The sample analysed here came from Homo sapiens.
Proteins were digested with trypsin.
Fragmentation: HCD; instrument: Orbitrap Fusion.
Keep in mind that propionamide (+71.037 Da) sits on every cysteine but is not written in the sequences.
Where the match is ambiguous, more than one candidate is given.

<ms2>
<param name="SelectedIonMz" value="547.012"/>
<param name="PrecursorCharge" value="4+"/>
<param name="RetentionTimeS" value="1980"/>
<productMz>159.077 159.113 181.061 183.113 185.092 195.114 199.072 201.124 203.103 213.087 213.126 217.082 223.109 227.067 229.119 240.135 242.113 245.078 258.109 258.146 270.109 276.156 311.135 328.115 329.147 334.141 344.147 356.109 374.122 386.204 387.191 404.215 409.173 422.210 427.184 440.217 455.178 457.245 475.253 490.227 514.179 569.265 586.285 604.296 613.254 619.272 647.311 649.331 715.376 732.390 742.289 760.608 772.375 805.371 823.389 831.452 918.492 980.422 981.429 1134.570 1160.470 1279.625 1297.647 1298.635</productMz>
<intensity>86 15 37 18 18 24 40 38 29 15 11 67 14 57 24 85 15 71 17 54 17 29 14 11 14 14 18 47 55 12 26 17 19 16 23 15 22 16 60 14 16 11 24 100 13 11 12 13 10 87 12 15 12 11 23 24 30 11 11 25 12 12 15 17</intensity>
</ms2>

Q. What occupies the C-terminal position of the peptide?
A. Lysine, i.e. K.

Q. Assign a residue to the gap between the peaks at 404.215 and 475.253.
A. The difference is 71.038, which corresponds to alanine (A), residue mass 71.037.

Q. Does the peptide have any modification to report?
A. Nope.

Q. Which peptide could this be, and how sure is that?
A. GTEDEVEKYSESVKEAQEK
P(correct): 99%
Runners-up: none

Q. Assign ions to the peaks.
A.
159.077 → b2
258.146 → y2-H2O
270.109 → b3-H2O
276.156 → y2
311.135 → int(EAQ-H2O)
329.147 → int(EAQ)
344.147 → int(DEV)
356.109 → int(EDE-H2O)
374.122 → int(EDE)
386.204 → y3-H2O
387.191 → y3-NH3
404.215 → y3
457.245 → y4-H2O
475.253 → y4
514.179 → b5-H2O
586.285 → y5-H2O
604.296 → y5
613.254 → b6-H2O
732.390 → y6
742.289 → b7-H2O
831.452 → y7
918.492 → y8
1134.570 → y10
1279.625 → y11-H2O